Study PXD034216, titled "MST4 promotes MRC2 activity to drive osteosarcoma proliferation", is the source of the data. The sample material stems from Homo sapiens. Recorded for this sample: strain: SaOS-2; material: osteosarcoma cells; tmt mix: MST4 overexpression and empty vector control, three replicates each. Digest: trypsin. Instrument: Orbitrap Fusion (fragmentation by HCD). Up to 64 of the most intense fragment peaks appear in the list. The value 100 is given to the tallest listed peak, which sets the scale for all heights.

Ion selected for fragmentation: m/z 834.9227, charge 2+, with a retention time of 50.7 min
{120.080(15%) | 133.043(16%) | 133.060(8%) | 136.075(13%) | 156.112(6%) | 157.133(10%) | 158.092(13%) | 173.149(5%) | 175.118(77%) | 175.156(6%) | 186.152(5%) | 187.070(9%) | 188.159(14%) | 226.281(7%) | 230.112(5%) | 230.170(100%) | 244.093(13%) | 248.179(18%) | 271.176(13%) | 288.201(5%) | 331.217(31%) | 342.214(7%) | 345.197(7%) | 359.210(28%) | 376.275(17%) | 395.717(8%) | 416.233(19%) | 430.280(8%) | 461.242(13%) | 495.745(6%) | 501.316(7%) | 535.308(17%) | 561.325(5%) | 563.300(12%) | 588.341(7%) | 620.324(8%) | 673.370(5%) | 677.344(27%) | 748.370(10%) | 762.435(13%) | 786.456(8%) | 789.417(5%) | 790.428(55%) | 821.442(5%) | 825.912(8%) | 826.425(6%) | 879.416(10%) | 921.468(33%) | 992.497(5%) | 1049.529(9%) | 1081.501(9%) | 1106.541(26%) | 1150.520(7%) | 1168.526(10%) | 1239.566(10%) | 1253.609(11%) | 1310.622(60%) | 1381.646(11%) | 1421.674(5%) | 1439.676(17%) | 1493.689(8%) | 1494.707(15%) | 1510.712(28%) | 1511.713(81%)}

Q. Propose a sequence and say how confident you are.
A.
- [+229.1629]-EGFGGLMC[+57.0215]SAAAIR, 0.99

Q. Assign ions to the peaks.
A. 120.080 (imm. F), 133.043 (imm. C(cam)), 158.092 (y(1)-NH3), 175.118 (y(1)), 230.112 (int. SAA), 230.170 (tag ion), 271.176 (y(2)-NH3), 288.201 (y(2)), 331.217 (a(1)), 342.214 (y(3)-NH3), 359.210 (b(1)), 416.233 (b(2)), 430.280 (y(4)), 501.316 (y(5)), 535.308 (a(3)), 563.300 (b(3)), 588.341 (y(6)), 620.324 (b(4)), 677.344 (b(5)), 748.370 (y(7)), 762.435 (a(6)), 790.428 (b(6)), 825.912 (p-H2O++), 879.416 (y(8)), 921.468 (b(7)), 992.497 (y(9)), 1049.529 (y(10)), 1081.501 (b(8)), 1106.541 (y(11)), 1150.520 (b(9)-H2O), 1168.526 (b(9)), 1239.566 (b(10)), 1253.609 (y(12)), 1310.622 (b(11)), 1381.646 (b(12)), 1494.707 (b(13))

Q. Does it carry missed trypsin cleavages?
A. There are none.

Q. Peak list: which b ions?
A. b1, b2, b3, b4, b5, b6, b7, b8, b9, b10, b11, b12 and b13.

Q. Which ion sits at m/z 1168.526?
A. That peak, m/z 1168.526, is b(9): the first 9 residues (EGFGGLMCS), charge 1+.